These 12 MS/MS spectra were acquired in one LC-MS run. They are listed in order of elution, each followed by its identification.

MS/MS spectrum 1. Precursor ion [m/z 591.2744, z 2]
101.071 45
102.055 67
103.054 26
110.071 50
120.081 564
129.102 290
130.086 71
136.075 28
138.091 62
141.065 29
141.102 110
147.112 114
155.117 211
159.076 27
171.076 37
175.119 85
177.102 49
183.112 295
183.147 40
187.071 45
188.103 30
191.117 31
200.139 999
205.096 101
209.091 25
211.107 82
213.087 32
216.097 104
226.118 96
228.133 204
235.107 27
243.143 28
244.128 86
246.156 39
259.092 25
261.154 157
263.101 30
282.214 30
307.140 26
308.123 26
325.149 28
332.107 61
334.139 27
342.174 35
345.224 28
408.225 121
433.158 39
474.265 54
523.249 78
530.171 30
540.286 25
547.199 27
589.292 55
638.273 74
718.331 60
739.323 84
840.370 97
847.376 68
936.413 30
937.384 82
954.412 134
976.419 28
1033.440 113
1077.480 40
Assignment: NLNTTDDFNK, 0.99
Calculated mass: 1180.5360 Da
Observed mass: 1180.534 Da
Identified fragments:
101.071 45 n/a
102.055 67 n/a
103.054 26 n/a
110.071 50 n/a
120.081 564 imm. F
129.102 290 y1-H2O+
130.086 71 y1-NH3+
136.075 28 n/a
138.091 62 n/a
141.065 29 n/a
141.102 110 n/a
147.112 114 y1+
155.117 211 n/a
159.076 27 n/a
171.076 37 n/a
175.119 85 n/a
177.102 49 n/a
183.112 295 n/a
183.147 40 n/a
187.071 45 n/a
188.103 30 int NT-CO
191.117 31 n/a
200.139 999 a2+
205.096 101 n/a
209.091 25 n/a
211.107 82 b2-NH3+
213.087 32 n/a
216.097 104 int NT
226.118 96 n/a
228.133 204 b2+
235.107 27 int DF-CO
243.143 28 y2-H2O+
244.128 86 y2-NH3+
246.156 39 n/a
259.092 25 n/a
261.154 157 y2+
263.101 30 int DF
282.214 30 n/a
307.140 26 n/a
308.123 26 n/a
325.149 28 b3-NH3+
332.107 61 int TDD
334.139 27 n/a
342.174 35 b3+
345.224 28 n/a
408.225 121 y3+
433.158 39 int TTDD
474.265 54 n/a
523.249 78 y4+
530.171 30 n/a
540.286 25 n/a
547.199 27 n/a
589.292 55 n/a
638.273 74 y5+
718.331 60 n/a
739.323 84 y6+
840.370 97 y7+
847.376 68 n/a
936.413 30 n/a
937.384 82 y8-NH3+
954.412 134 y8+
976.419 28 n/a
1033.440 113 n/a
1077.480 40 n/a

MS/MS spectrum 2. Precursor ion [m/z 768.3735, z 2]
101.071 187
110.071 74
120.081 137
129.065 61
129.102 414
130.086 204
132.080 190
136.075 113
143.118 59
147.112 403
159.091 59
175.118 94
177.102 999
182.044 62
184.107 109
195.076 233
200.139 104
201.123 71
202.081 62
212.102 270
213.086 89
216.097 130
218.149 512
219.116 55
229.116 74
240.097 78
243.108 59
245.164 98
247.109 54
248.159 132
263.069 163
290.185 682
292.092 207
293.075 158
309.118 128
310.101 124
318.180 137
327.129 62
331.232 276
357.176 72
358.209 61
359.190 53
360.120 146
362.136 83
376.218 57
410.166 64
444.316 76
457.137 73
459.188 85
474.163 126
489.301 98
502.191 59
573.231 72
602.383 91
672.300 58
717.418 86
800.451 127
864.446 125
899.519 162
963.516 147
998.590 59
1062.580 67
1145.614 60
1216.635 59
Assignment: NPDM[Oxidation]VVM[Oxidation]DSAIIAK, 0.99
Calculated mass: 1534.7371 Da
Observed mass: 1534.732 Da
Identified fragments:
101.071 187 n/a
110.071 74 n/a
120.081 137 n/a
129.065 61 n/a
129.102 414 y1-H2O+
130.086 204 y1-NH3+
132.080 190 n/a
136.075 113 n/a
143.118 59 n/a
147.112 403 y1+
159.091 59 n/a
175.118 94 n/a
177.102 999 n/a
182.044 62 n/a
184.107 109 a2+
195.076 233 b2-NH3+
200.139 104 y2-H2O+
201.123 71 y2-NH3+
202.081 62 n/a
212.102 270 b2+
213.086 89 n/a
216.097 130 n/a
218.149 512 y2+
219.116 55 n/a
229.116 74 n/a
240.097 78 n/a
243.108 59 n/a
245.164 98 n/a
247.109 54 n/a
248.159 132 n/a
263.069 163 n/a
290.185 682 n/a
292.092 207 n/a
293.075 158 n/a
309.118 128 b3-H2O+
310.101 124 b3-NH3+
318.180 137 n/a
327.129 62 b3+
331.232 276 y3+
357.176 72 n/a
358.209 61 n/a
359.190 53 n/a
360.120 146 int PDM[Oxidation]
362.136 83 int DM[Oxidation]V
376.218 57 n/a
410.166 64 b4-CH4SO+
444.316 76 y4+
457.137 73 b4-NH3+
459.188 85 int PDM[Oxidation]V
474.163 126 b4+
489.301 98 n/a
502.191 59 n/a
573.231 72 b5+
602.383 91 y6+
672.300 58 b6+
717.418 86 y7+
800.451 127 y8-CH4SO+
864.446 125 y8+
899.519 162 y9-CH4SO+
963.516 147 y9+
998.590 59 y10-CH4SO+
1062.580 67 y10+
1145.614 60 y11-CH4SO+
1216.635 59 n/a

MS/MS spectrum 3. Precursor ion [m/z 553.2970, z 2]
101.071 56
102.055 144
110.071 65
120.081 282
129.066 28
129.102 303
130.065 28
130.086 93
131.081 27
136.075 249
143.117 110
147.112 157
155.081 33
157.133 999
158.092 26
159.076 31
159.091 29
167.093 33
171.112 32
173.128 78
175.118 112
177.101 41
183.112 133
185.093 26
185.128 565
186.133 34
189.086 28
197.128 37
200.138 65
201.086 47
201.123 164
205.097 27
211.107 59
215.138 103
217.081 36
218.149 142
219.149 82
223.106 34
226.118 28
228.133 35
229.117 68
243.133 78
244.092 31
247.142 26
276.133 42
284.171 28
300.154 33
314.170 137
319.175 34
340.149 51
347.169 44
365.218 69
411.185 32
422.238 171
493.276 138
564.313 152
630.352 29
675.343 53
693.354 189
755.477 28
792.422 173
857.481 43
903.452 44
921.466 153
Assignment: ALEVEAAGFAK, 0.99
Calculated mass: 1104.5815 Da
Observed mass: 1104.579 Da
Identified fragments:
101.071 56 int AG-CO
102.055 144 imm. E
110.071 65 n/a
120.081 282 imm. F
129.066 28 int AG
129.102 303 y1-H2O+
130.065 28 n/a
130.086 93 y1-NH3+
131.081 27 n/a
136.075 249 n/a
143.117 110 n/a
147.112 157 y1+
155.081 33 n/a
157.133 999 a2+
158.092 26 n/a
159.076 31 n/a
159.091 29 n/a
167.093 33 n/a
171.112 32 n/a
173.128 78 n/a
175.118 112 n/a
177.101 41 int GF-CO
183.112 133 n/a
185.093 26 n/a
185.128 565 b2+
186.133 34 b2+ isotope
189.086 28 n/a
197.128 37 n/a
200.138 65 y2-H2O+
201.086 47 int EA
201.123 164 y2-NH3+
205.097 27 int GF
211.107 59 int EV-H2O
215.138 103 int LE-CO
217.081 36 n/a
218.149 142 y2+
219.149 82 n/a
223.106 34 n/a
226.118 28 n/a
228.133 35 n/a
229.117 68 int EV
243.133 78 int LE
244.092 31 n/a
247.142 26 y5++
276.133 42 int AGF
284.171 28 n/a
300.154 33 int VEA
314.170 137 b3+
319.175 34 n/a
340.149 51 n/a
347.169 44 int AAGF
365.218 69 y3+
411.185 32 n/a
422.238 171 y4+
493.276 138 y5+
564.313 152 y6+
630.352 29 n/a
675.343 53 y7-H2O+
693.354 189 y7+
755.477 28 n/a
792.422 173 y8+
857.481 43 n/a
903.452 44 y9-H2O+
921.466 153 y9+

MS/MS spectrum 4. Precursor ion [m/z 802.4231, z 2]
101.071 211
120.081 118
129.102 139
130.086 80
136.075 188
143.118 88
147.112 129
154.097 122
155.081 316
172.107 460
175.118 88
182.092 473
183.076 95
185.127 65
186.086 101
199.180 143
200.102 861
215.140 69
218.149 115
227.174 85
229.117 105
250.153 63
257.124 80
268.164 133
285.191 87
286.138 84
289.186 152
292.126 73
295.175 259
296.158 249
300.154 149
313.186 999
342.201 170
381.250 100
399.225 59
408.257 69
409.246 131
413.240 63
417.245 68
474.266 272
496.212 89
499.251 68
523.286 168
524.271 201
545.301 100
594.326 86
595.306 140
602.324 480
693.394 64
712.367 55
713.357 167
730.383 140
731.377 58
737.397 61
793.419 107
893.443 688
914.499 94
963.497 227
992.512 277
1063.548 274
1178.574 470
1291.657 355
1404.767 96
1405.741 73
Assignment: QAIIDAVYQGAGQAAK, 0.99
Calculated mass: 1602.8366 Da
Observed mass: 1602.832 Da
Identified fragments:
101.071 211 a1+
120.081 118 n/a
129.102 139 y1-H2O+
130.086 80 y1-NH3+
136.075 188 imm. Y
143.118 88 n/a
147.112 129 y1+
154.097 122 n/a
155.081 316 n/a
172.107 460 a2+
175.118 88 n/a
182.092 473 b2-H2O+
183.076 95 b2-NH3+
185.127 65 int AI
186.086 101 int QG
199.180 143 int II-CO
200.102 861 b2+
215.140 69 n/a
218.149 115 y2+
227.174 85 int II
229.117 105 int ID
250.153 63 n/a
257.124 80 int QGA
268.164 133 n/a
285.191 87 a3+
286.138 84 int DAV
289.186 152 y3+
292.126 73 int YQ
295.175 259 b3-H2O+
296.158 249 b3-NH3+
300.154 149 int IDA
313.186 999 b3+
342.201 170 int IID
381.250 100 n/a
399.225 59 int IDAV
408.257 69 b4-H2O+
409.246 131 b4-NH3+
413.240 63 int AIID
417.245 68 y4+
474.266 272 y5+
496.212 89 n/a
499.251 68 n/a
523.286 168 b5-H2O+
524.271 201 b5-NH3+
545.301 100 y6+
594.326 86 b6-H2O+
595.306 140 b6-NH3+
602.324 480 y7+
693.394 64 b7-H2O+
712.367 55 n/a
713.357 167 y8-NH3+
730.383 140 y8+
731.377 58 n/a
737.397 61 n/a
793.419 107 p-H2O++
893.443 688 y9+
914.499 94 n/a
963.497 227 n/a
992.512 277 y10+
1063.548 274 y11+
1178.574 470 y12+
1291.657 355 y13+
1404.767 96 n/a
1405.741 73 n/a

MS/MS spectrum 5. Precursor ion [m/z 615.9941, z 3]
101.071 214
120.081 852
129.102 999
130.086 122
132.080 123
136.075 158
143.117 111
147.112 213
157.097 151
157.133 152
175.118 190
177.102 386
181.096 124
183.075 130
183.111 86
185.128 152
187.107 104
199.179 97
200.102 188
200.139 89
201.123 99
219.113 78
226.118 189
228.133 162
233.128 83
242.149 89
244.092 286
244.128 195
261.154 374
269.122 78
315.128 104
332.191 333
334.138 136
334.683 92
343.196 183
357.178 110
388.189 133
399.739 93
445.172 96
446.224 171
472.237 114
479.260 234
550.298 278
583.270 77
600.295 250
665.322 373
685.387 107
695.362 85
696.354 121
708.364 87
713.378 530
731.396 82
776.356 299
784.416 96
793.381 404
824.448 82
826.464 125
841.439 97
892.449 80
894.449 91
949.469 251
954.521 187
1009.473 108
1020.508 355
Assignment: LDKDQLIAGVQDAFANK, 0.99
Calculated mass: 1844.9632 Da
Observed mass: 1844.960 Da
Identified fragments:
101.071 214 imm. Q
120.081 852 imm. F
129.102 999 y1-H2O+
130.086 122 y1-NH3+
132.080 123 n/a
136.075 158 n/a
143.117 111 n/a
147.112 213 y1+
157.097 151 int GV
157.133 152 int IA-CO
175.118 190 n/a
177.102 386 n/a
181.096 124 n/a
183.075 130 n/a
183.111 86 n/a
185.128 152 int IA
187.107 104 n/a
199.179 97 n/a
200.102 188 n/a
200.139 89 int VQ-CO
201.123 99 a2+
219.113 78 int AF
226.118 189 n/a
228.133 162 int VQ
233.128 83 n/a
242.149 89 int QL
244.092 286 int DQ
244.128 195 y2-NH3+
261.154 374 y2+
269.122 78 n/a
315.128 104 int QDA
332.191 333 y3+
334.138 136 int DAF
334.683 92 n/a
343.196 183 n/a
357.178 110 int DQL
388.189 133 y7-H2O++
399.739 93 n/a
445.172 96 n/a
446.224 171 n/a
472.237 114 b4+
479.260 234 y4+
550.298 278 y5+
583.270 77 b5-NH3+
600.295 250 b5+
665.322 373 y6+
685.387 107 a6+
695.362 85 b6-H2O+
696.354 121 b6-NH3+
708.364 87 n/a
713.378 530 b6+
731.396 82 n/a
776.356 299 y7-NH3+
784.416 96 n/a
793.381 404 y7+
824.448 82 n/a
826.464 125 b7+
841.439 97 n/a
892.449 80 y8+
894.449 91 n/a
949.469 251 y9+
954.521 187 b9+
1009.473 108 n/a
1020.508 355 y10+

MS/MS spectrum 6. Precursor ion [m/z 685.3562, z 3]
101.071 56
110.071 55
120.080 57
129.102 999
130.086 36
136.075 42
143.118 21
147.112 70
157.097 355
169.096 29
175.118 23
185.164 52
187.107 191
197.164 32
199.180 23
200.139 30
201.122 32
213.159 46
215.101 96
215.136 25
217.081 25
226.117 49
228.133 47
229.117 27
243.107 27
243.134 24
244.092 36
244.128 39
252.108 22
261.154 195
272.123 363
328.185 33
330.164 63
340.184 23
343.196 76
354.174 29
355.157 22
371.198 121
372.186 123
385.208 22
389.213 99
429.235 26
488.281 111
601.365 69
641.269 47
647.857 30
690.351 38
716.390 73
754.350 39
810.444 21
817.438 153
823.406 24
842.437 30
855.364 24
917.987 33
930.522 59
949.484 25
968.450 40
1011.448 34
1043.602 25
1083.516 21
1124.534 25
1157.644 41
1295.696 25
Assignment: GVDVLEM[Oxidation]HNLLTDIVQNK, 0.99
Calculated mass: 2053.0514 Da
Observed mass: 2053.047 Da
Identified fragments:
101.071 56 imm. Q
110.071 55 imm. H
120.080 57 n/a
129.102 999 a2+
130.086 36 y1-NH3+
136.075 42 n/a
143.118 21 n/a
147.112 70 y1+
157.097 355 b2+
169.096 29 n/a
175.118 23 n/a
185.164 52 int VL-CO
187.107 191 int VD-CO
197.164 32 n/a
199.180 23 n/a
200.139 30 int NL-CO
201.122 32 int DI-CO
213.159 46 int VL
215.101 96 int VD
215.136 25 int LT
217.081 25 int TD
226.117 49 n/a
228.133 47 int NL
229.117 27 int DI
243.107 27 int QN
243.134 24 int LE
244.092 36 n/a
244.128 39 a3+
252.108 22 int HN
261.154 195 y2+
272.123 363 b3+
328.185 33 int DVL
330.164 63 int LTD
340.184 23 n/a
343.196 76 n/a
354.174 29 n/a
355.157 22 n/a
371.198 121 n/a
372.186 123 y3-NH3+
385.208 22 n/a
389.213 99 y3+
429.235 26 int TDIV
488.281 111 y4+
601.365 69 y5+
641.269 47 n/a
647.857 30 y11++
690.351 38 n/a
716.390 73 y6+
754.350 39 n/a
810.444 21 n/a
817.438 153 y7+
823.406 24 n/a
842.437 30 y14++
855.364 24 n/a
917.987 33 n/a
930.522 59 y8+
949.484 25 y16++
968.450 40 n/a
1011.448 34 b9+
1043.602 25 y9+
1083.516 21 n/a
1124.534 25 b10+
1157.644 41 y10+
1295.696 25 n/a

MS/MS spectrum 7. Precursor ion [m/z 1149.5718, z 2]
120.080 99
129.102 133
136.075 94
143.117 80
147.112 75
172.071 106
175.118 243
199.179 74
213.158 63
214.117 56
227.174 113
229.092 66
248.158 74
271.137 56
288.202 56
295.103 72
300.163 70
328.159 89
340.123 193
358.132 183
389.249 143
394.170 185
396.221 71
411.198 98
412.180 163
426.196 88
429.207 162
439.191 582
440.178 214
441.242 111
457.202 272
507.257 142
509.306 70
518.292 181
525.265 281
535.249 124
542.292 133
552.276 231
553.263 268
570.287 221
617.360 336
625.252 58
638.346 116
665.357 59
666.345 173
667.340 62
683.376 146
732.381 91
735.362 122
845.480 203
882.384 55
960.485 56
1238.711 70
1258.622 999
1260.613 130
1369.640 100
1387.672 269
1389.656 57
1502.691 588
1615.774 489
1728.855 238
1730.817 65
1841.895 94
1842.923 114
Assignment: EGGNVLLLDEPSNDLDVETLR, 0.99
Calculated mass: 2297.1387 Da
Observed mass: 2297.129 Da
Identified fragments:
120.080 99 n/a
129.102 133 n/a
136.075 94 n/a
143.117 80 n/a
147.112 75 n/a
172.071 106 int GN
175.118 243 y1+
199.179 74 int LL-CO
213.158 63 int VL
214.117 56 int NV
227.174 113 int LL
229.092 66 int GGN
248.158 74 n/a
271.137 56 int GNV
288.202 56 y2+
295.103 72 n/a
300.163 70 n/a
328.159 89 int GGNV
340.123 193 b4-H2O+
358.132 183 b4+
389.249 143 y3+
394.170 185 n/a
396.221 71 n/a
411.198 98 n/a
412.180 163 n/a
426.196 88 n/a
429.207 162 a5+
439.191 582 b5-H2O+
440.178 214 b5-NH3+
441.242 111 n/a
457.202 272 b5+
507.257 142 n/a
509.306 70 n/a
518.292 181 y4+
525.265 281 n/a
535.249 124 n/a
542.292 133 a6+
552.276 231 b6-H2O+
553.263 268 b6-NH3+
570.287 221 b6+
617.360 336 y5+
625.252 58 n/a
638.346 116 n/a
665.357 59 b7-H2O+
666.345 173 b7-NH3+
667.340 62 n/a
683.376 146 b7+
732.381 91 y6+
735.362 122 n/a
845.480 203 n/a
882.384 55 n/a
960.485 56 n/a
1238.711 70 n/a
1258.622 999 y11+
1260.613 130 n/a
1369.640 100 y12-H2O+
1387.672 269 y12+
1389.656 57 n/a
1502.691 588 y13+
1615.774 489 y14+
1728.855 238 y15+
1730.817 65 n/a
1841.895 94 n/a
1842.923 114 n/a

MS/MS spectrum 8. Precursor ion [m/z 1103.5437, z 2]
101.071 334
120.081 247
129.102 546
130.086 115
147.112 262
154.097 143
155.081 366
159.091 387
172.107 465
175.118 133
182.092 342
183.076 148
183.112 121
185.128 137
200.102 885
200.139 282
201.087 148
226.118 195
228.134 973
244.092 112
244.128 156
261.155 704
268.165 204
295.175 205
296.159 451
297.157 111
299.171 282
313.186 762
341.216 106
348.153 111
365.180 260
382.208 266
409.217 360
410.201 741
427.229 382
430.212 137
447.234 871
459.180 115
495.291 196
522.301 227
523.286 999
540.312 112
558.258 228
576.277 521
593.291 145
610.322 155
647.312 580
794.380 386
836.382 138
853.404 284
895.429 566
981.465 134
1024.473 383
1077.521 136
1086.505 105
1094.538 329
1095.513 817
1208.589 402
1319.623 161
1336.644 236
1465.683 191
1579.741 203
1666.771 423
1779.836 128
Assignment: QALNLSNEQLAETFAEWNK, 0.99
Calculated mass: 2205.0702 Da
Observed mass: 2205.073 Da
Identified fragments:
101.071 334 a1+
120.081 247 imm. F
129.102 546 y1-H2O+
130.086 115 y1-NH3+
147.112 262 y1+
154.097 143 n/a
155.081 366 n/a
159.091 387 imm. W
172.107 465 a2+
175.118 133 n/a
182.092 342 b2-H2O+
183.076 148 b2-NH3+
183.112 121 n/a
185.128 137 int AL
200.102 885 b2+
200.139 282 int LN-CO
201.087 148 int AE
226.118 195 n/a
228.134 973 int LN
244.092 112 int NE
244.128 156 y2-NH3+
261.155 704 y2+
268.165 204 n/a
295.175 205 b3-H2O+
296.159 451 b3-NH3+
297.157 111 n/a
299.171 282 int ALN
313.186 762 b3+
341.216 106 int LNL
348.153 111 int FAE
365.180 260 n/a
382.208 266 n/a
409.217 360 b4-H2O+
410.201 741 b4-NH3+
427.229 382 b4+
430.212 137 y3-NH3+
447.234 871 y3+
459.180 115 int SNEQ
495.291 196 n/a
522.301 227 b5-H2O+
523.286 999 b5-NH3+
540.312 112 b5+
558.258 228 n/a
576.277 521 y4+
593.291 145 n/a
610.322 155 b6-NH3+
647.312 580 y5+
794.380 386 y6+
836.382 138 n/a
853.404 284 b8-NH3+
895.429 566 y7+
981.465 134 b9-NH3+
1024.473 383 y8+
1077.521 136 n/a
1086.505 105 n/a
1094.538 329 p-H2O++
1095.513 817 y9+
1208.589 402 y10+
1319.623 161 y11-NH3+
1336.644 236 y11+
1465.683 191 y12+
1579.741 203 y13+
1666.771 423 y14+
1779.836 128 y15+

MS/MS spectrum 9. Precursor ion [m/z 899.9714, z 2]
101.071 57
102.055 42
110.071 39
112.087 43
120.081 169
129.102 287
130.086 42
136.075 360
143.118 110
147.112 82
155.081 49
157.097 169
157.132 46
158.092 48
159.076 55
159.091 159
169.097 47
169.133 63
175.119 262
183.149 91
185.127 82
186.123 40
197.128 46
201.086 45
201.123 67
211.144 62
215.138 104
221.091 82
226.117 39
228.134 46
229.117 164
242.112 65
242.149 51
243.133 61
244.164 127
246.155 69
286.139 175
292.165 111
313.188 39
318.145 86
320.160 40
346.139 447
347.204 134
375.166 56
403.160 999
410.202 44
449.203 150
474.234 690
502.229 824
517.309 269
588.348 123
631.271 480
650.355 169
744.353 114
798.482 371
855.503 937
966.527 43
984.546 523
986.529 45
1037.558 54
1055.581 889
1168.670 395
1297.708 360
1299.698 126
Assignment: [Gln->pyro-Glu]-QAYGVEIAEGPLAGLTAR, 0.99
Calculated mass: 1797.9261 Da
Observed mass: 1797.928 Da
Identified fragments:
101.071 57 imm. Q
102.055 42 imm. E
110.071 39 n/a
112.087 43 imm. R-NH3
120.081 169 n/a
129.102 287 int GV-CO
130.086 42 n/a
136.075 360 imm. Y
143.118 110 n/a
147.112 82 n/a
155.081 49 a2+
157.097 169 int GV
157.132 46 int IA-CO
158.092 48 y1-NH3+
159.076 55 n/a
159.091 159 n/a
169.097 47 n/a
169.133 63 n/a
175.119 262 y1+
183.149 91 int PL-CO
185.127 82 int IA
186.123 40 n/a
197.128 46 int LT-H2O
201.086 45 int AE
201.123 67 int VE-CO
211.144 62 int PL
215.138 104 int LT
221.091 82 int YG
226.117 39 n/a
228.134 46 n/a
229.117 164 int VE
242.112 65 n/a
242.149 51 int LAG
243.133 61 int EI
244.164 127 n/a
246.155 69 y2+
286.139 175 int GVE
292.165 111 n/a
313.188 39 n/a
318.145 86 a3+
320.160 40 int YGV
346.139 447 b3+
347.204 134 y3+
375.166 56 a4+
403.160 999 b4+
410.202 44 n/a
449.203 150 int YGVE
474.234 690 a5+
502.229 824 b5+
517.309 269 y5+
588.348 123 y6+
631.271 480 b6+
650.355 169 n/a
744.353 114 b7+
798.482 371 y8+
855.503 937 y9+
966.527 43 y10-H2O+
984.546 523 y10+
986.529 45 n/a
1037.558 54 n/a
1055.581 889 y11+
1168.670 395 y12+
1297.708 360 y13+
1299.698 126 n/a

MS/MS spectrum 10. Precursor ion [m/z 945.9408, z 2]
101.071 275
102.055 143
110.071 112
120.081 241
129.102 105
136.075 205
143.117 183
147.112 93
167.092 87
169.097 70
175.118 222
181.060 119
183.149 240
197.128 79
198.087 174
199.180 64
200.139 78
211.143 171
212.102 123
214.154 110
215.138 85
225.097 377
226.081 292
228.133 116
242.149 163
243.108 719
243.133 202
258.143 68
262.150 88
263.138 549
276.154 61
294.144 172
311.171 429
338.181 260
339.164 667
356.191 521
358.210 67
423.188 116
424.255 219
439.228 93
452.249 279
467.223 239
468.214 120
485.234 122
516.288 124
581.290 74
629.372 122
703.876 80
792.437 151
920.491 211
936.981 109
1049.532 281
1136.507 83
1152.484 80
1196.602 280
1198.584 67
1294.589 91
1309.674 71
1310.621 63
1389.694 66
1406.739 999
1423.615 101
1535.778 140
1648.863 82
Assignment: [Gln->pyro-Glu]-QNLIESAAEASEELM[Oxidation]EK, 0.90
Calculated mass: 1889.8564 Da
Observed mass: 1889.867 Da
Identified fragments:
101.071 275 imm. Q
102.055 143 imm. E
110.071 112 n/a
120.081 241 n/a
129.102 105 y1-H2O+
136.075 205 n/a
143.117 183 n/a
147.112 93 y1+
167.092 87 n/a
169.097 70 n/a
175.118 222 n/a
181.060 119 n/a
183.149 240 n/a
197.128 79 n/a
198.087 174 a2+
199.180 64 n/a
200.139 78 n/a
211.143 171 n/a
212.102 123 n/a
214.154 110 n/a
215.138 85 n/a
225.097 377 n/a
226.081 292 b2+
228.133 116 n/a
242.149 163 n/a
243.108 719 n/a
243.133 202 n/a
258.143 68 y2-H2O+
262.150 88 n/a
263.138 549 n/a
276.154 61 y2+
294.144 172 n/a
311.171 429 a3+
338.181 260 n/a
339.164 667 b3+
356.191 521 n/a
358.210 67 n/a
423.188 116 y3+
424.255 219 a4+
439.228 93 n/a
452.249 279 b4+
467.223 239 n/a
468.214 120 n/a
485.234 122 n/a
516.288 124 n/a
581.290 74 b5+
629.372 122 n/a
703.876 80 n/a
792.437 151 n/a
920.491 211 n/a
936.981 109 n/a
1049.532 281 n/a
1136.507 83 n/a
1152.484 80 n/a
1196.602 280 n/a
1198.584 67 n/a
1294.589 91 n/a
1309.674 71 n/a
1310.621 63 n/a
1389.694 66 n/a
1406.739 999 n/a
1423.615 101 n/a
1535.778 140 n/a
1648.863 82 n/a
Apparently also in the isolation window: QNLEPLFEQYINNLR, 2+, precursor 945.99. Ions: y1+ at 175.12, b2+ at 243.11, b3+ at 356.19, b4+ at 485.23, y4+ at 516.29, y5+ at 629.37, y6+ at 792.44, y7+ at 920.49, y8+ at 1049.53, y9+ at 1196.60, y11+ at 1406.74, y12+ at 1535.78, y13+ at 1648.86

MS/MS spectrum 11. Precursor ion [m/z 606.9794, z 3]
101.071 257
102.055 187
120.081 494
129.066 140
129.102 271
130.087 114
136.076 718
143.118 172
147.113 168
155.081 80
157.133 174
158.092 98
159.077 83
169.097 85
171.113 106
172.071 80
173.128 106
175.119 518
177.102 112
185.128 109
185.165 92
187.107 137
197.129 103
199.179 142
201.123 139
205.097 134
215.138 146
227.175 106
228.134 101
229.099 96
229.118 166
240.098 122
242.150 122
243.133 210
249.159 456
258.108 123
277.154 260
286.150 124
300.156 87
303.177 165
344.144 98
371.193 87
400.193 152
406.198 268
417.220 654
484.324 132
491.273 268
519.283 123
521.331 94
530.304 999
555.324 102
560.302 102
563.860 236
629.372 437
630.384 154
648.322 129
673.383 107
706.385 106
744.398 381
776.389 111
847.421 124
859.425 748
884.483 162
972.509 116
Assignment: YLELEQALDDVINQR, 0.99
Calculated mass: 1817.9159 Da
Observed mass: 1817.916 Da
Identified fragments:
101.071 257 imm. Q
102.055 187 imm. E
120.081 494 n/a
129.066 140 n/a
129.102 271 n/a
130.087 114 n/a
136.076 718 imm. Y
143.118 172 n/a
147.113 168 n/a
155.081 80 n/a
157.133 174 int AL-CO
158.092 98 y1-NH3+
159.077 83 n/a
169.097 85 n/a
171.113 106 n/a
172.071 80 n/a
173.128 106 n/a
175.119 518 y1+
177.102 112 n/a
185.128 109 int AL
185.165 92 n/a
187.107 137 n/a
197.129 103 n/a
199.179 142 n/a
201.123 139 int LD-CO
205.097 134 n/a
215.138 146 int LE-CO
227.175 106 n/a
228.134 101 int IN
229.099 96 n/a
229.118 166 int LD
240.098 122 int EQ-H2O
242.150 122 n/a
243.133 210 int LE
249.159 456 a2+
258.108 123 int EQ
277.154 260 b2+
286.150 124 y2-NH3+
300.156 87 int ALD
303.177 165 y2+
344.144 98 int LDD
371.193 87 int LEQ
400.193 152 y3-NH3+
406.198 268 b3+
417.220 654 y3+
484.324 132 n/a
491.273 268 n/a
519.283 123 b4+
521.331 94 n/a
530.304 999 y4+
555.324 102 n/a
560.302 102 n/a
563.860 236 n/a
629.372 437 y5+
630.384 154 n/a
648.322 129 b5+
673.383 107 n/a
706.385 106 n/a
744.398 381 y6+
776.389 111 b6+
847.421 124 b7+
859.425 748 y7+
884.483 162 n/a
972.509 116 y8+

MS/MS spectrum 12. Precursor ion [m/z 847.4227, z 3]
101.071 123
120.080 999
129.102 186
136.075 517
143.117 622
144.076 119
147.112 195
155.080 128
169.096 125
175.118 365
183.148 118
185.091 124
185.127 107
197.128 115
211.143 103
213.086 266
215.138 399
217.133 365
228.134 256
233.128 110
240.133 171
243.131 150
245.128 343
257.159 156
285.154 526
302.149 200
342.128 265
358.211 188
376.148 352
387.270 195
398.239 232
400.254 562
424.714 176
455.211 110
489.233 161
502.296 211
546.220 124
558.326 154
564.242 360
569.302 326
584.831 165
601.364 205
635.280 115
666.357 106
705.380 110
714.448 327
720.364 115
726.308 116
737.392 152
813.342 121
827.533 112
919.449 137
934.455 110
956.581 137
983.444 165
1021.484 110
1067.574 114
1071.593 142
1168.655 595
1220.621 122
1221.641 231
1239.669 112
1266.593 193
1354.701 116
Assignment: ELPYDILVM[Oxidation]ALGSTSNDFGTPGVK, 0.90
Calculated mass: 2539.2516 Da
Observed mass: 2539.246 Da
Identified fragments:
101.071 123 n/a
120.080 999 imm. F
129.102 186 y1-H2O+
136.075 517 imm. Y
143.117 622 n/a
144.076 119 n/a
147.112 195 y1+
155.080 128 n/a
169.096 125 n/a
175.118 365 n/a
183.148 118 n/a
185.091 124 n/a
185.127 107 n/a
197.128 115 n/a
211.143 103 n/a
213.086 266 n/a
215.138 399 a2+
217.133 365 n/a
228.134 256 n/a
233.128 110 n/a
240.133 171 n/a
243.131 150 b2+
245.128 343 n/a
257.159 156 n/a
285.154 526 n/a
302.149 200 n/a
342.128 265 n/a
358.211 188 n/a
376.148 352 int PYD
387.270 195 n/a
398.239 232 n/a
400.254 562 y4+
424.714 176 n/a
455.211 110 n/a
489.233 161 int LPYD
502.296 211 n/a
546.220 124 n/a
558.326 154 y6+
564.242 360 n/a
569.302 326 n/a
584.831 165 n/a
601.364 205 n/a
635.280 115 n/a
666.357 106 n/a
705.380 110 y7+
714.448 327 n/a
720.364 115 n/a
726.308 116 n/a
737.392 152 n/a
813.342 121 n/a
827.533 112 n/a
919.449 137 n/a
934.455 110 y9+
956.581 137 n/a
983.444 165 n/a
1021.484 110 y10+
1067.574 114 n/a
1071.593 142 n/a
1168.655 595 n/a
1220.621 122 n/a
1221.641 231 n/a
1239.669 112 n/a
1266.593 193 y13+
1354.701 116 n/a

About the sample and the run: The digest was prepared with trypsin. Spectra were acquired by HCD fragmentation; the instrument was Q Exactive HF.